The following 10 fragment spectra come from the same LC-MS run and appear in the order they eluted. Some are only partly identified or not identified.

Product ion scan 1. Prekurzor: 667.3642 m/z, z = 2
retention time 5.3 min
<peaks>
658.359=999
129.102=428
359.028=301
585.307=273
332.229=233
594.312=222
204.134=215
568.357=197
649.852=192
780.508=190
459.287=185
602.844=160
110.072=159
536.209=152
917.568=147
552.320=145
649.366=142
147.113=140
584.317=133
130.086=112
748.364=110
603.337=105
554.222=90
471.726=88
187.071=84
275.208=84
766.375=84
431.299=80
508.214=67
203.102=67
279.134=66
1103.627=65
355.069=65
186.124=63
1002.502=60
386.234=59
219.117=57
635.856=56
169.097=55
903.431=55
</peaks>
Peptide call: ETGEHLVHVK[Carbamidomethyl]K
Estimated probability: 75%
Annotation:
110.072: imm(H)
129.102: y1-H2O
130.086: y1-NH3
147.113: y1
187.071: internal GE
203.102: a2
332.229: y2
431.299: y3
459.287: y7++
536.209: b5-H2O
552.320: y9++
554.222: b5
568.357: y4
585.307: b10-H2O++
594.312: b10++
602.844: y10++
658.359: prec-H2O++
748.364: b7-H2O
766.375: b7
780.508: y6
903.431: b8
917.568: y7
1002.502: b9
1103.627: y9

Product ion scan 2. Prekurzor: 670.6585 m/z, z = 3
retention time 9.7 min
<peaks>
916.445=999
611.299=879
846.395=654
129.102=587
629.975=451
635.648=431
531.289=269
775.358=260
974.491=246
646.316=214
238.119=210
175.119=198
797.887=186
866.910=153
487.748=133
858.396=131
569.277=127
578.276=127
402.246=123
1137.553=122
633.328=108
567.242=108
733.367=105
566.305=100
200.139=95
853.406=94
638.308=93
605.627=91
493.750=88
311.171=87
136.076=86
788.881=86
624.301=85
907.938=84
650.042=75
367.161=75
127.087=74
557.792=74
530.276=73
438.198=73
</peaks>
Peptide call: NVHMNDNVLHSAFEVGAR
Estimated probability: 30%
Other candidates: M[Oxidation]GLSMERMVPAGMGAGLER as its M+1 isotope, 15%
More than one peptide fits the precursor and some of the fragments.
Annotation for the leading candidate:
175.119: y1
402.246: y4
531.289: y5

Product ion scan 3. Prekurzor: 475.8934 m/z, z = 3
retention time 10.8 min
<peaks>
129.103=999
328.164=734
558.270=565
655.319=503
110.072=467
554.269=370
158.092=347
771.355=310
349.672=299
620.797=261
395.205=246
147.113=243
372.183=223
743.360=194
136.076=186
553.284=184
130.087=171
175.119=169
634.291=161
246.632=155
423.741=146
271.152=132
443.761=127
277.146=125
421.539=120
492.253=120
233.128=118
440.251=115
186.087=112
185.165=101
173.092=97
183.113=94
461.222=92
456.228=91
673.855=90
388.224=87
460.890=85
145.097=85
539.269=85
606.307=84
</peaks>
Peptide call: [Carbamidomethyl]-GAYREHPYGRY
Estimated probability: 70%
Annotation:
110.072: imm(H)
136.076: imm(Y)
158.092: a2
186.087: b2
328.164: y5++
395.205: y3
461.222: y7++
539.269: y8++
558.270: y4
620.797: y9++
634.291: b5
655.319: y5
743.360: a6
771.355: b6

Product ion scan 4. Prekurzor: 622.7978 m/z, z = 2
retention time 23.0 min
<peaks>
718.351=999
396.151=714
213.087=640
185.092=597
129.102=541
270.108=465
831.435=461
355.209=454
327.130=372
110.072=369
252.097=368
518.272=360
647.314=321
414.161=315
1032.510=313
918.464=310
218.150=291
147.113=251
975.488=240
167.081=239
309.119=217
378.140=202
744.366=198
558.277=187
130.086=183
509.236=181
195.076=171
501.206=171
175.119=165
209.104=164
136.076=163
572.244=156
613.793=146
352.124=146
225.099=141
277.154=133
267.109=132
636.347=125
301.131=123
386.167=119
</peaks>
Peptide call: [Delta:H(2)C(2)]-EGGGSLAEYHAK
Estimated probability: 60%
Annotation:
110.072: imm(H)
129.102: y1-H2O
130.086: y1-NH3
136.076: imm(Y)
147.113: y1
185.092: a2
195.076: b2-H2O
209.104: internal HA
213.087: b2
218.150: y2
252.097: b3-H2O
270.108: b3
301.131: internal YH
309.119: b4-H2O
327.130: b4
355.209: y3
386.167: a5
396.151: b5-H2O
414.161: b5
501.206: internal AEYH
509.236: b6-H2O
518.272: y4
613.793: prec-H2O++
647.314: y5
718.351: y6
831.435: y7
918.464: y8
975.488: y9
1032.510: y10

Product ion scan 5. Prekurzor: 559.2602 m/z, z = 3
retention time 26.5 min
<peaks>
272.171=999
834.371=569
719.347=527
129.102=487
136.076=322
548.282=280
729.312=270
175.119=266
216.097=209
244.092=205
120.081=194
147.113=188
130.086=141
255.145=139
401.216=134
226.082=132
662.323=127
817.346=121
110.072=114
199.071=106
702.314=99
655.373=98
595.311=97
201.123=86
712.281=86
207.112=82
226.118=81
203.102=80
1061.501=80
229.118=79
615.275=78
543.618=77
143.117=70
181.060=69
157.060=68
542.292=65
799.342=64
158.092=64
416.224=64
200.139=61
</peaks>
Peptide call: NENKENIN[Deamidated]GNFEPR
Estimated probability: 99%
Molecular formula: C69H106N22O27
Calculated mass: 1674.7598 Da
Backbone bonds with an ion: 10 of 13
Annotation:
120.081: imm(F)
158.092: y1-NH3
175.119: y1
201.123: internal IN[Deamidated]-CO
216.097: a2
226.082: b2-H2O
229.118: internal IN[Deamidated]
244.092: b2
255.145: y2-NH3
272.171: y2
401.216: y3
548.282: y4
615.275: b5
662.323: y5
702.314: y6-NH3
712.281: b6-NH3
719.347: y6
729.312: b6
817.346: y7-NH3
834.371: y7
1061.501: y9

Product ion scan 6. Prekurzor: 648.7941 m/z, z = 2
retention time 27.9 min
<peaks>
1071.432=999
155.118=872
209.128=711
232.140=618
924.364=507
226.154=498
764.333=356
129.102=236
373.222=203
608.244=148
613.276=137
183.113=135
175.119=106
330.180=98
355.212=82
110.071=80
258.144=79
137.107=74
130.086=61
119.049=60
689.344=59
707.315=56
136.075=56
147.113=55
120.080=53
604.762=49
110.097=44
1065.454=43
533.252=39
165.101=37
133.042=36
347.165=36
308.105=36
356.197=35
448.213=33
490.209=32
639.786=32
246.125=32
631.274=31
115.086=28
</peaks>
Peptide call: [Delta:H(2)C(2)]-AKFC[Carbamidomethyl]GVC[Carbamidomethyl]TDGR
Estimated probability: 85%
Calculated mass: 1295.5751 Da
Backbone bonds with an ion: 9 of 10
Annotation:
120.080: imm(F)
133.042: imm(C(cam))
175.119: y1
209.128: b2-NH3
226.154: b2
232.140: y2
308.105: internal FC[Carbamidomethyl]
347.165: y3
355.212: b3-H2O
356.197: b3-NH3
373.222: b3
448.213: y4
533.252: b4
608.244: y5
639.786: prec-H2O++
689.344: b6
707.315: y6
764.333: y7
924.364: y8
1065.454: b9
1071.432: y9

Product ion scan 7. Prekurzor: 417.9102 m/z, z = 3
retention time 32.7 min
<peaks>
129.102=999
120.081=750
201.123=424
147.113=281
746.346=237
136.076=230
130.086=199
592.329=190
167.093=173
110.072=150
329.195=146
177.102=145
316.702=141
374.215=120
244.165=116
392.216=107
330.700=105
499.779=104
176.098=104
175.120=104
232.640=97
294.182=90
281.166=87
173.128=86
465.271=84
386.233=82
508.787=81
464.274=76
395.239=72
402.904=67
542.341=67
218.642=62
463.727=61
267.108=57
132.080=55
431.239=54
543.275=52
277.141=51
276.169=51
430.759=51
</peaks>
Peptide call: H[Carbamidomethyl]RLPVSLSSAK
Estimated probability: 40%
Other candidates: [Carbamidomethyl]-HRLPVSLSSAK, 25%
Localization is not certain.
Annotation for the leading candidate:
110.072: imm(H)
129.102: y1-H2O
130.086: y1-NH3
147.113: y1
167.093: a1
176.098: b2++
201.123: y2-NH3
232.640: b3++
281.166: b4++
330.700: b5++
374.215: b6++
392.216: y4
430.759: b7++
464.274: b3
465.271: b8-H2O++
508.787: b9-H2O++
592.329: y6

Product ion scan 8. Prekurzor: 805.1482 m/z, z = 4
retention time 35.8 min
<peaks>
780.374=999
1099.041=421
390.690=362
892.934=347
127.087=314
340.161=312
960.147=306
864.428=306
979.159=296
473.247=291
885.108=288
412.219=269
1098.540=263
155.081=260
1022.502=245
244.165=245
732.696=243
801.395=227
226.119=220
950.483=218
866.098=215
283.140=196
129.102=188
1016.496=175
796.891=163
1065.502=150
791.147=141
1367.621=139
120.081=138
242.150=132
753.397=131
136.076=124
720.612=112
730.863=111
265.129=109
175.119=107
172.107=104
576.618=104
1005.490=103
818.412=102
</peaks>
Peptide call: GPQGPQGPVGFP[Oxidation]GP[Oxidation]KGPP[Oxidation]GPP[Oxidation]GKDGLP[Oxidation]GHP[Oxidation]GQR
Estimated probability: 35%
Annotation:
120.081: imm(F)
127.087: a2
155.081: b2
175.119: y1
226.119: internal PQ
242.150: internal P[Oxidation]K
265.129: b3-H2O
283.140: b3
340.161: b4
390.690: y7++
412.219: internal P[Oxidation]GP[Oxidation]K
473.247: y4
576.618: y17+++
730.863: y14++
732.696: y22+++
780.374: y7
801.395: b9-NH3
818.412: b9
864.428: y17++
866.098: y26+++
885.108: y27+++
892.934: y18++
950.483: y9
960.147: y29+++
979.159: y30+++
1005.490: b11-NH3
1022.502: b11
1065.502: y10
1098.540: y22++
1099.041: y22++ M+1

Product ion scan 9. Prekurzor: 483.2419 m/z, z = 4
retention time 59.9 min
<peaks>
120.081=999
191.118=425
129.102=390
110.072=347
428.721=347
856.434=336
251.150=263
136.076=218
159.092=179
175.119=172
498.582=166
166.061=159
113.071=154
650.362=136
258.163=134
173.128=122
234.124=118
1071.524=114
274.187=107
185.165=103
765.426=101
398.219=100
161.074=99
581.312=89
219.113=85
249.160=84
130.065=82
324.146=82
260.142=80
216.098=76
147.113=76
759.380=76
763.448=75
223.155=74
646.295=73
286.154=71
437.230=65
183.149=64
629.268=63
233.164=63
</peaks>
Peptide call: unknown

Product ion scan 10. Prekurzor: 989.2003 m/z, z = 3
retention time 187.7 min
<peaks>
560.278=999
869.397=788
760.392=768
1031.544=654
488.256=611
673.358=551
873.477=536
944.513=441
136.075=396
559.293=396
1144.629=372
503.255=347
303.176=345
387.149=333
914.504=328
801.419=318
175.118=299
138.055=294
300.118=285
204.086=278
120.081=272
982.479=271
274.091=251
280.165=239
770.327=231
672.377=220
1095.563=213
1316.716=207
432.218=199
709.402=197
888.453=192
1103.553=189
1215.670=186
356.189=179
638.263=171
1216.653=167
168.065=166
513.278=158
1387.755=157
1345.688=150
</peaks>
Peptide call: [Delta:H(2)C(2)]-SGESPTANVLLSPLSVATALSALSLGAEQR
Estimated probability: 75%
Annotation:
175.118: y1
300.118: b3
303.176: y2
387.149: b4
432.218: y3
503.255: y4
560.278: y5
673.358: y6
760.392: y7
770.327: b8
869.397: b9
873.477: y8
944.513: y9
982.479: b10
1031.544: y10
1095.563: b11
1144.629: y11
1215.670: y12
1316.716: y13
1387.755: y14

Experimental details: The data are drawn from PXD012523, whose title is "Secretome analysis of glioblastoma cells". The biological material was derived from Homo sapiens. The study asks which proteins glioblastoma cells secrete under hypoxia in a PERK-dependent way. Conditioned serum-free media from LN308 cells were collected after 72 h under hypoxia or normoxia, with or without the PERK inhibitor GSK2606414, and analysed by label-free shotgun proteomics. Conditions of this sample: strain: LN308 glioblastoma cell line; material: conditioned medium (secretome); medium: serum-free DMEM; extract: ethanol-precipitated proteins, tryptic digest. Enzyme: trypsin. MS instrument: Q Exactive | fragmentation: HCD.